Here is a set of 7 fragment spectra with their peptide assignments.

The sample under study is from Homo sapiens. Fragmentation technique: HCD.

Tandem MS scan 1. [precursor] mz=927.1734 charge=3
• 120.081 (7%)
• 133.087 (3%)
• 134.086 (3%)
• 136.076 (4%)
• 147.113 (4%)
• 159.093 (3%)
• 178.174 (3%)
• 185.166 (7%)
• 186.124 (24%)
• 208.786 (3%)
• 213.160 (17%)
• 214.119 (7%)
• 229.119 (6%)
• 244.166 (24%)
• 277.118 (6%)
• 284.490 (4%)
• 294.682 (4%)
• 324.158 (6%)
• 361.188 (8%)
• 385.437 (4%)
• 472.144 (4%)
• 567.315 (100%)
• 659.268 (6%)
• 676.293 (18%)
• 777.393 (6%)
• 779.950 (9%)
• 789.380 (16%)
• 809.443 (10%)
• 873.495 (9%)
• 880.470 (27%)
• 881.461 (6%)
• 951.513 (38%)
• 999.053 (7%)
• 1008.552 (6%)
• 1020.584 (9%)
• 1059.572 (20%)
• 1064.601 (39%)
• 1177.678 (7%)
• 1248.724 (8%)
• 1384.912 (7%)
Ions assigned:
* 147.113 = y(1)
* 244.166 = y(2)
* 567.315 = y(5)
* 809.443 = y(7)
* 951.513 = y(9)
* 1064.601 = y(10)
* 1177.678 = y(11)
* 1248.724 = y(12)
* 186.124 = int. KG
* 214.119 = int. NV
* 324.158 = int. EPP
* 361.188 = int. NVF
* 120.081 = Imm-F
Assignment: SALTQKGLKNVFDEAILAALEPPEPK
Match probability: 0.90
Modified residues: none; Formula: C126H207N31O39; Intensity explained: 56%; Measured neutral mass: 2778.498 Da

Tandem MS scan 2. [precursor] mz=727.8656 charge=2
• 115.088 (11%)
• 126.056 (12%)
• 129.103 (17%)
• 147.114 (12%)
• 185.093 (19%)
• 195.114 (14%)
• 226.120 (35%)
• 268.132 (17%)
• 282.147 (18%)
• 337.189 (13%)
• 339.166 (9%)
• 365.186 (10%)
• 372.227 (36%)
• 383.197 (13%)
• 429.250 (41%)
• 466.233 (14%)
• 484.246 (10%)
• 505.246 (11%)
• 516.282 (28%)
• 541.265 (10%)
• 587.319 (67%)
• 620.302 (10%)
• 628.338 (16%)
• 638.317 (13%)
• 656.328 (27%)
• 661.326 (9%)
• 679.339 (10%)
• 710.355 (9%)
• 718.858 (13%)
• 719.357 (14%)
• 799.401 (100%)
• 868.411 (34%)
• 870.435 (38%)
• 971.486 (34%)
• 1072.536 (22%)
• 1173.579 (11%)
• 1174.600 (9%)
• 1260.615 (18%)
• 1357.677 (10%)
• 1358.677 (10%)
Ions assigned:
* 147.114 = y(1)
* 372.227 = y(3)
* 429.250 = y(4)
* 516.282 = y(5)
* 587.319 = y(6)
* 799.401 = y(8)
* 870.435 = y(9)
* 971.486 = y(10)
* 1072.536 = y(11)
* 1173.579 = y(12)
* 1260.615 = y(13)
* 1357.677 = y(14)
* 679.339 = y(14)++
* 195.114 = b(2)
* 282.147 = b(3)
* 383.197 = b(4)
* 484.246 = b(5)
* 656.328 = b(7)
* 868.411 = b(9)
* 129.103 = y(1)-H2O
* 365.186 = b(4)-H2O
* 466.233 = b(5)-H2O
* 638.317 = b(7)-H2O
* 628.338 = a(7)
* 718.858 = precursor-H2O++
* 719.357 = precursor-NH3++
* 185.093 = int. PS
* 226.120 = int. PQ
* 1358.677 = y(14) isotope
Assignment: PPSTTTAPDASGPQK
Match probability: 0.99
Modified residues: none; Formula: C61H99N17O24; Intensity explained: 85%; Measured neutral mass: 1453.717 Da

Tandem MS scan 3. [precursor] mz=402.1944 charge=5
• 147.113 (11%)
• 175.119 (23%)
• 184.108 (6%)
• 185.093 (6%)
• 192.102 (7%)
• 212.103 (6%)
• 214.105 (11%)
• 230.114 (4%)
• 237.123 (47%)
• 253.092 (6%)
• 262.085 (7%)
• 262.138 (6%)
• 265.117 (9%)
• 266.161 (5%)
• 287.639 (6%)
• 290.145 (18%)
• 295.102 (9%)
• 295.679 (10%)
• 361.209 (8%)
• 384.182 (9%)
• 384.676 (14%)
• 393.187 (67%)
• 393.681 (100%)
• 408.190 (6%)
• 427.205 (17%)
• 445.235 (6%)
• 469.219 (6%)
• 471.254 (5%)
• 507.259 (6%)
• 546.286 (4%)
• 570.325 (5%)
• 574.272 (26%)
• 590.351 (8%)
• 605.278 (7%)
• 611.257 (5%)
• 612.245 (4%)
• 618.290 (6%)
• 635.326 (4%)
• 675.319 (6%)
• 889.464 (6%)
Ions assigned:
* 147.113 = y(1)
* 262.138 = y(2)
* 361.209 = y(3)
* 590.351 = y(5)
* 295.679 = y(5)++
* 889.464 = y(8)
* 445.235 = y(8)++
* 265.117 = b(2)
* 237.123 = a(2)
Assignment: TYTC[Carbamidomethyl]NVNHKPSN[Deamidated]TKVDK
Match probability: 0.90
Modified residues: carbamidomethylation on C4 and deamidation on N12; Formula: C84H135N25O30S; Intensity explained: 21%; Measured neutral mass: 2005.936 Da

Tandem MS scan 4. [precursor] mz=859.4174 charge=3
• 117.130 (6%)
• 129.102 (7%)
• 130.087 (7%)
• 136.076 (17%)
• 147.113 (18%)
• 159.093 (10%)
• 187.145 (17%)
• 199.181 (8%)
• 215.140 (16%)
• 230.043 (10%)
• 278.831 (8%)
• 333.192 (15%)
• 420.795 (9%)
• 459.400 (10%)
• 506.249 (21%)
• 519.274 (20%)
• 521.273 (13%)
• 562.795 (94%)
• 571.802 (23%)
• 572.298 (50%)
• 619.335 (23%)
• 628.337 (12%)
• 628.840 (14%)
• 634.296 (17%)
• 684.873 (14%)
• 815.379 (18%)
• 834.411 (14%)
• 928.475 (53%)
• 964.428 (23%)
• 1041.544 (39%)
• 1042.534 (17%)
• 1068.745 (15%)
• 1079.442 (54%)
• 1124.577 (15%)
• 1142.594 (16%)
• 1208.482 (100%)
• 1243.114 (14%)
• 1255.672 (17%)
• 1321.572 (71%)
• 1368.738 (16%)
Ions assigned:
* 147.113 = y(1)
* 333.192 = y(2)
* 519.274 = y(3)
* 634.296 = y(4)
* 964.428 = y(7)
* 1079.442 = y(8)
* 1208.482 = y(9)
* 1321.572 = y(10)
* 815.379 = b(7)
* 1041.544 = b(9)
* 521.273 = b(9)++
* 1142.594 = b(10)
* 571.802 = b(10)++
* 1255.672 = b(11)
* 628.337 = b(11)++
* 1368.738 = b(12)
* 684.873 = b(12)++
* 129.102 = y(1)-H2O
* 130.087 = y(1)-NH3
* 1124.577 = b(10)-H2O
* 562.795 = b(10)-H2O++
* 619.335 = b(11)-H2O++
* 215.140 = a(2)
* 159.093 = Imm-W
* 628.840 = b(11)++ isotope
Assignment: LEM[Oxidation]RPGDIITLLEDSNEDWWK
Match probability: 0.99
Modified residues: oxidation on M3; Formula: C114H174N28O38S; Intensity explained: 71%; Measured neutral mass: 2575.230 Da

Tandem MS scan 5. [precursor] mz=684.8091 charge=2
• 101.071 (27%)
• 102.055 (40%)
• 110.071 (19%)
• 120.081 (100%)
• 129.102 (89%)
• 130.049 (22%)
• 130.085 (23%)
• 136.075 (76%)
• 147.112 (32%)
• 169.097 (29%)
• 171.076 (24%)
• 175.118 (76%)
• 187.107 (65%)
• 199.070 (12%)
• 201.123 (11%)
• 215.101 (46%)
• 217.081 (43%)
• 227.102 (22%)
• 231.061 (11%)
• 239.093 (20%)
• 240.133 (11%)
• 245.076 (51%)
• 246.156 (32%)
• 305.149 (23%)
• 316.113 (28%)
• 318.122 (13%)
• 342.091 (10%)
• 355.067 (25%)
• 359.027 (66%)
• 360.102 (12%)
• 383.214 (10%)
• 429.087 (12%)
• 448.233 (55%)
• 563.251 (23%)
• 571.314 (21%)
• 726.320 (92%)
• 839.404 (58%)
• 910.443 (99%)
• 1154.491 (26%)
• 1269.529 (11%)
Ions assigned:
* 175.118 = y(1)
* 448.233 = y(3)
* 563.251 = y(4)
* 726.320 = y(5)
* 839.404 = y(6)
* 910.443 = y(7)
* 1269.529 = y(10)
* 215.101 = b(2)
* 318.122 = y(2)-NH3
* 187.107 = a(2)
* 217.081 = int. N[Deamidated]E-CO
* 231.061 = int. DN[Deamidated]
* 245.076 = int. N[Deamidated]E
* 316.113 = int. N[Deamidated]EA
* 342.091 = int. DN[Deamidated]E-H2O
* 360.102 = int. DN[Deamidated]E
* 102.055 = Imm-E
* 136.075 = Imm-Y
Assignment: VDN[Deamidated]EAIYDIC[Carbamidomethyl]R
Match probability: 0.99
Modified residues: deamidation on N3 and carbamidomethylation on C10; Formula: C57H89N15O22S; Intensity explained: 55%; Measured neutral mass: 1367.604 Da

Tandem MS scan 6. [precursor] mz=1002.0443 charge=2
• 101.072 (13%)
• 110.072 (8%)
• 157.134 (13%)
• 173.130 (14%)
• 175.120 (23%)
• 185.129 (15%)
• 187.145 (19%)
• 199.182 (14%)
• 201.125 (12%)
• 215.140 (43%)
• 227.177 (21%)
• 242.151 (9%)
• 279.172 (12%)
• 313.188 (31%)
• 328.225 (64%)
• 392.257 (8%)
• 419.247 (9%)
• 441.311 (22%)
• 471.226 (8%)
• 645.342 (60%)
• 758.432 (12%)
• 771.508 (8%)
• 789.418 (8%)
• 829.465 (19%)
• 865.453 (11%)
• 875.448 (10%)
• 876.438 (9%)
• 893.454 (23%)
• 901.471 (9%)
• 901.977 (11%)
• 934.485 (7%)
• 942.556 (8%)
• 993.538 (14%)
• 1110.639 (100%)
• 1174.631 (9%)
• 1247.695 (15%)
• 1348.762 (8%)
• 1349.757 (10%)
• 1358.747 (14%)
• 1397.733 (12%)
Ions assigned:
* 175.120 = y(1)
* 419.247 = y(3)
* 645.342 = y(5)
* 758.432 = y(6)
* 829.465 = y(7)
* 942.556 = y(8)
* 1110.639 = y(10)
* 1247.695 = y(11)
* 1348.762 = y(12)
* 789.418 = y(14)++
* 185.129 = b(2)
* 313.188 = b(3)
* 893.454 = b(8)
* 1174.631 = b(11)
* 1358.747 = b(13)
* 901.471 = y(16)-NH3++
* 875.448 = b(8)-H2O
* 876.438 = b(8)-NH3
* 157.134 = a(2)
* 865.453 = a(8)
* 993.538 = precursor-NH3++
* 242.151 = int. IQ
* 471.226 = int. QLND
* 101.072 = Imm-Q
* 110.072 = Imm-H
* 901.977 = y(16)-NH3++ isotope
* 1349.757 = y(12) isotope
Assignment: AIQLNDTHPALAIPELMR
Match probability: 0.99
Modified residues: none; Formula: C88H147N25O26S; Intensity explained: 65%; Measured neutral mass: 2002.074 Da

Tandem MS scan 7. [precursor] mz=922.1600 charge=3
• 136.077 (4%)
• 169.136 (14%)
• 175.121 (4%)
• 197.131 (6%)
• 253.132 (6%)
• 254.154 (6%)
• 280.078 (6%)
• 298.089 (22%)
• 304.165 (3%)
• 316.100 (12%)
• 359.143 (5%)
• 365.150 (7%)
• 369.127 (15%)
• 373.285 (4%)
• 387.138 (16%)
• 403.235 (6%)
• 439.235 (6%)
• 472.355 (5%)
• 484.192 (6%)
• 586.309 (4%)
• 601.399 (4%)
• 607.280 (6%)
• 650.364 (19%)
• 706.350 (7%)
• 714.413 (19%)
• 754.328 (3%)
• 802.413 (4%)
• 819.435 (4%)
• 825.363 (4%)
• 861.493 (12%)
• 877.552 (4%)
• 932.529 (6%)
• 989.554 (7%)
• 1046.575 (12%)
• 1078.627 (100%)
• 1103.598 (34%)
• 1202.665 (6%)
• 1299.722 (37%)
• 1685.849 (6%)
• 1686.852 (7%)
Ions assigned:
* 175.121 = y(1)
* 403.235 = y(3)
* 861.493 = y(7)
* 932.529 = y(8)
* 989.554 = y(9)
* 1046.575 = y(10)
* 1103.598 = y(11)
* 1202.665 = y(12)
* 1299.722 = y(13)
* 650.364 = y(13)++
* 254.154 = int. PVG
* 439.235 = int. PVGGGA
Assignment: [Carbamyl]-FLRELSFGRGSTAPVGGGAFPTIVER
Match probability: 0.90
Modified residues: carbamylation on the N-terminus; Formula: C124H194N36O36; Intensity explained: 34%; Measured neutral mass: 2763.458 Da